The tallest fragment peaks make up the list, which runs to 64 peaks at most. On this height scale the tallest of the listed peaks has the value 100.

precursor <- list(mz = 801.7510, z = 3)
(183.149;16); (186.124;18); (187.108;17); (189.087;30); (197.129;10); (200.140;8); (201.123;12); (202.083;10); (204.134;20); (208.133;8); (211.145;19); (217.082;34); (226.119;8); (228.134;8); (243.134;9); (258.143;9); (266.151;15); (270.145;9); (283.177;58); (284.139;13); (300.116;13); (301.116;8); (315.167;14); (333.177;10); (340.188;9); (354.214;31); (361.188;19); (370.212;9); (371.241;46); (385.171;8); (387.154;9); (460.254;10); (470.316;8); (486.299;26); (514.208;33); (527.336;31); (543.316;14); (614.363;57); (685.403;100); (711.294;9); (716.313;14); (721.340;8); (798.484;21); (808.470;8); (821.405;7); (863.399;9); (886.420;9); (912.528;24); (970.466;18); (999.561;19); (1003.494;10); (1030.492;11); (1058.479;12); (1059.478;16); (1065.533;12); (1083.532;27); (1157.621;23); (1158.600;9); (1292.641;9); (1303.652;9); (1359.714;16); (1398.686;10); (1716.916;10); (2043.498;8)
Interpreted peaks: y3 at 371.241 | y3^2+ at 186.124 | y4 at 470.316 | y5 at 527.336 | y6 at 614.363 | y7 at 685.403 | y8 at 798.484 | y9 at 912.528 | y10 at 999.561 | y12 at 1157.621 | y16 at 1716.916 | y21^2+ at 1158.600 | b2 at 217.082 | b8 at 970.466 | b11 at 1303.652 | b20^2+ at 1065.533 | y3-17 at 354.214 | b3-18 at 300.116 | b4-18 at 387.154 | a2 at 189.087 | internal VP at 197.129 | internal NL-28 at 200.140 | internal SN at 202.083 | internal NL at 228.134 | internal PK[+57.0215] at 283.177 | internal PW at 284.139 | internal SNL at 315.167 | internal SPK[+57.0215] at 370.212
Likeliest peptide: SETSPK[+57.0215]PWIYGTSNLASGVPVR (0.70)

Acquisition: Peptides were generated by digestion with trypsin. Mass spectrometer Q Exactive, fragmentation HCD.